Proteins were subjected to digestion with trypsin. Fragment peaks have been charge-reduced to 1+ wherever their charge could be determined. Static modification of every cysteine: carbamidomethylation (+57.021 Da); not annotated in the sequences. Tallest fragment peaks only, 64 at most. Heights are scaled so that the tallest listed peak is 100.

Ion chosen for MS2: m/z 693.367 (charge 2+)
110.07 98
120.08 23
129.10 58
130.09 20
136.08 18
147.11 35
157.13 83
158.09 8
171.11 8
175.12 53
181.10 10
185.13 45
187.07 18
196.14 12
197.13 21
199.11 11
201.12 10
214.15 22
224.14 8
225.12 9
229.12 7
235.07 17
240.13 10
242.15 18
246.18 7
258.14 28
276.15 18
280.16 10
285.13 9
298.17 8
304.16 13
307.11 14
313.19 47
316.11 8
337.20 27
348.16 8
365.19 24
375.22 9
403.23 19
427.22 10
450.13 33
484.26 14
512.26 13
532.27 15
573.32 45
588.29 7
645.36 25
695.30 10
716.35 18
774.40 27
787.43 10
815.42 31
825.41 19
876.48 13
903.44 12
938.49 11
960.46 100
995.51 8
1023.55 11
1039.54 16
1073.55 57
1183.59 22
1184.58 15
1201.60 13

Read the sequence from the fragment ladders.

The precursor's neutral mass is 1384.719 Da, given m/z 693.367 and charge 2+.

The y ions, taken from the C-terminus, build up from water plus a proton (19.018):
y1 175.12: +156.10 = R
y2 304.16: +129.04 = E
y3 403.23: +99.07 = V
y4 532.27: +129.04 = E
y5 645.36: +113.09 = L/I
y6 774.40: +129.04 = E
y7 903.44: +129.04 = E
y8 960.46: +57.02 = G
y9 1073.55: +113.09 = L/I
y10 1201.60: +128.05 = Q
MH+ - last y ion: 184.13 = a gap that may be A + L/I (this step gives no order)

The b-ion series, read from the N-terminus, with a start of 1.007 (one proton):
b2 185.13: +184.12 = a gap that may be A + L/I (this step gives no order)
b3 313.19: +128.06 = Q

Together the steps give {184.12}QLGEELEVER, with each open stretch written as its mass. Each L may be isoleucine.

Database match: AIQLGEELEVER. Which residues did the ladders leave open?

184.12 = AI (calculated 184.121)
Whole peptide: calculated 1384.720 Da, measured 1384.719.

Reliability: high, 99%
What each peak is: 960.46: y8, 157.13: a2, 1073.55: y9, 175.12: y1, 313.19: b3, 185.13: b2, 774.40: y6, 645.36: y5, 1183.59: y10-18, 403.23: y3, 532.27: y4, 1184.58: y10-17, 304.16: y2, 1201.60: y10, 903.44: y7, 316.11: GEE internal, 158.09: y1-17